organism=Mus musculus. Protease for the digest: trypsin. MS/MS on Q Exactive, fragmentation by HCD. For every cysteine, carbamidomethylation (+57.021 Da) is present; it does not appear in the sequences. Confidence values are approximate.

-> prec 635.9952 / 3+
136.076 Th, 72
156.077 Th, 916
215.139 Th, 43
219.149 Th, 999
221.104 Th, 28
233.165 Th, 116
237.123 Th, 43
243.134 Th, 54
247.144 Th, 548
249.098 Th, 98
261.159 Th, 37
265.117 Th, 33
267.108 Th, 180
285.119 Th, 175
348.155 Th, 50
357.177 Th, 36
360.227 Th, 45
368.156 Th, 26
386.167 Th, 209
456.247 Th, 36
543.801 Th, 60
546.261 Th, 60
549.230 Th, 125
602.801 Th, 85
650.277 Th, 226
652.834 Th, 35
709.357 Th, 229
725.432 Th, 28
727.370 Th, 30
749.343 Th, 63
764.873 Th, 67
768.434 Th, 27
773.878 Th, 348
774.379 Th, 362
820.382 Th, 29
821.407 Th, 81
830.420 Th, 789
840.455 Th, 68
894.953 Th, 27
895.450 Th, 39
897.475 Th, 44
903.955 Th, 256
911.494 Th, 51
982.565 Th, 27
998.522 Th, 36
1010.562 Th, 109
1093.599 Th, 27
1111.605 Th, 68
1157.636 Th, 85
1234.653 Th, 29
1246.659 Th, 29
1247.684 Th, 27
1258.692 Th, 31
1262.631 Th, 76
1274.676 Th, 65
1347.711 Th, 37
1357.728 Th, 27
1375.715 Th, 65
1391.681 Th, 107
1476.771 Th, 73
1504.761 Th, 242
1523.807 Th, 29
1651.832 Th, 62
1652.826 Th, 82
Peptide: VFLENVIRDAVTYTEH
Certainty: almost certain, 99%
Chemical formula: C86H132N22O27
Theoretical neutral mass: 1904.9632 Da
Measured neutral mass: 1904.964 Da
Peptide ends: one end was not made by the enzyme
Peak annotations: Imm-Y at 136.08; y(1) at 156.08; int LE-CO at 215.14; a(2) at 219.15; int FL-CO at 233.17; int TY-CO at 237.12; int LE at 243.13; b(2) at 247.14; int FL at 261.16; int TY at 265.12; y(2)-H2O at 267.11; y(2) at 285.12; int LEN at 357.18; b(3) at 360.23; y(3)-H2O at 368.16; y(3) at 386.17; int LENV at 456.25; b(9)^2+ at 543.80; y(9)^2+ at 546.26; y(4) at 549.23; y(10)^2+ at 602.80; y(5) at 650.28; y(12)^2+ at 709.36; y(6) at 749.34; y(13)-H2O^2+ at 764.87; y(13)^2+ at 773.88; y(13)^2+ isotope at 774.38; y(7) at 820.38; y(14)-H2O^2+ at 821.41; y(14)^2+ at 830.42; y(15)-H2O^2+ at 894.95; y(15)-H2O^2+ isotope at 895.45; y(15)^2+ at 903.96; b(10) at 1157.64